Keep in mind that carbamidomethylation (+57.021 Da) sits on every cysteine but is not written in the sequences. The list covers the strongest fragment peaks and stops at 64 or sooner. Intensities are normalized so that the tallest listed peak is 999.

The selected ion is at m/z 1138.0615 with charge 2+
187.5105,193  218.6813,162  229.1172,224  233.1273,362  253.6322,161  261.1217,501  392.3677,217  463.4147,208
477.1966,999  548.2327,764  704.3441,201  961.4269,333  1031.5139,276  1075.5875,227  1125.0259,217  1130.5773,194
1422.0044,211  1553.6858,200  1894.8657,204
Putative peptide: [+26.0157]-YATDAVENAAIVDLVELADEK
ID confidence: 40%
Runners-up: another sequence or form (60%)
Measured neutral mass: 2274.108 Da
Interpreted peaks: 229.1172 (int VE); 233.1273 (a2); 261.1217 (b2); 477.1966 (b4); 548.2327 (b5); 704.3441 (y6); 961.4269 (b9); 1031.5139 (y9); 1130.5773 (y10)

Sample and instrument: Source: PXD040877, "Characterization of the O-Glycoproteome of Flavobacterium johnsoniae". Sample: Flavobacterium johnsoniae UW101. Sample details: strain: UW101; material: soluble fraction; extract: SDS-PAGE gel bands, trypsin digest. The peptides come from proteins digested with trypsin. Instrument = Orbitrap Fusion Lumos.